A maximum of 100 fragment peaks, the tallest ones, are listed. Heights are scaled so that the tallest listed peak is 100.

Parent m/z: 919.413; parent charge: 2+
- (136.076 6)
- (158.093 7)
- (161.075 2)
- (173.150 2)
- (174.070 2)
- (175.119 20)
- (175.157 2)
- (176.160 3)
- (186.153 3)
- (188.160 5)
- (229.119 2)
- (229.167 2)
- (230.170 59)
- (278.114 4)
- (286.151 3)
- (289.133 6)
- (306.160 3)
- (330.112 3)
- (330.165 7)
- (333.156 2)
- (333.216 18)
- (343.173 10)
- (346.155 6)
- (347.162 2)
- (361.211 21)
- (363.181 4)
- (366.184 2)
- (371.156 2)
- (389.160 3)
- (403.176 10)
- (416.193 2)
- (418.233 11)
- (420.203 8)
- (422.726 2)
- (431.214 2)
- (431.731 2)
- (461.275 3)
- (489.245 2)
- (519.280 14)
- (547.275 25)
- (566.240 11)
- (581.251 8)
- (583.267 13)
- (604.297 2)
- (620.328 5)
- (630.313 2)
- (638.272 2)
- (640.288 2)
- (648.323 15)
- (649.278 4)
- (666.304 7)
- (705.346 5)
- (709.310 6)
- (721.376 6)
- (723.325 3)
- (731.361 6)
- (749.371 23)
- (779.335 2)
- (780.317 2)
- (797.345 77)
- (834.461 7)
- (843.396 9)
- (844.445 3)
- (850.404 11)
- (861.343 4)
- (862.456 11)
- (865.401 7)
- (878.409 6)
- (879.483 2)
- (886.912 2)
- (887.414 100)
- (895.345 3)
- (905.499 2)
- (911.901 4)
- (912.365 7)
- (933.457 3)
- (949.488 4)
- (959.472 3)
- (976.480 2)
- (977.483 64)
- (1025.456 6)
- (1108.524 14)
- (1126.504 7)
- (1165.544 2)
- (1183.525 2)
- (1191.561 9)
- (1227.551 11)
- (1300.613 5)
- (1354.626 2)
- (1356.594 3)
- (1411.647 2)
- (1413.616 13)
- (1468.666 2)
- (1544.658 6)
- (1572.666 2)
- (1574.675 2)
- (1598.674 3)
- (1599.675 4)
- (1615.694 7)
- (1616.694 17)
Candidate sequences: {"[+229.1629]-MGETTIDMM[+15.9949]YGGMR": "90%", "[+229.1629]-MGETTIDM[+15.9949]MYGGMR": "10%"}
Too few site-determining ions to place the modification firmly.
Formula: C72[13C]4H125N18[15N]O25S4; Monoisotopic mass: 1836.8081 Da; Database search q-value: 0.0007; Measured neutral mass: 1836.811 Da; Stretches of unproven order: none
Assigned peaks (best match):
* 175.119 = y_1 +R
* 306.160 = y_2 +M
* 363.181 = y_3 +G
* 420.203 = y_4 +G
* 583.267 = y_5 +Y
* 861.343 = y_7 +MM[+15.9949]
* 361.211 = b_1 +[+229.1629]-M
* 418.233 = b_2 +G
* 547.275 = b_3 +E
* 648.323 = b_4 +T
* 749.371 = b_5 +T
* 862.456 = b_6 +I
* 977.483 = b_7 +D
* 1108.524 = b_8 +M
* 158.093 = y_1-NH3
* 289.133 = y_2-NH3
* 346.155 = y_3-NH3
* 403.176 = y_4-NH3
* 566.240 = y_5-NH3
* 666.304 = y_6-CH4SO
* 797.345 = y_7-CH4SO
* 1025.456 = y_9-CH4SO
* 1126.504 = y_10-CH4SO
* 1227.551 = y_11-CH4SO
* 1356.594 = y_12-CH4SO
* 1413.616 = y_13-CH4SO
* 630.313 = b_4-H2O
* 731.361 = b_5-H2O
* 844.445 = b_6-H2O
* 959.472 = b_7-H2O
* 1191.561 = b_9-CH4SO
* 1354.626 = b_10-CH4SO
* 1411.647 = b_11-CH4SO
* 1468.666 = b_12-CH4SO
* 333.216 = a_1
* 519.280 = a_3
* 620.328 = a_4
* 721.376 = a_5
* 834.461 = a_6
* 949.488 = a_7
* 887.414 = precursor-CH4SO^2
* 278.114 = int. YGG
* 330.165 = int. TID
* 431.214 = int. TTID
* 136.076 = imm Y
* 230.170 = tag ion

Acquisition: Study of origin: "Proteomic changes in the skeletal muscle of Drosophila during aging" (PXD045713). The sample analysed here came from Drosophila melanogaster. Sample conditions: run type: fraction series; strain: w1118; material: thorax (skeletal muscle), male; mixed conditions: age 1 week and 8 weeks; fraction: 15. The proteins had been digested by trypsin. Setup: Orbitrap Fusion, HCD.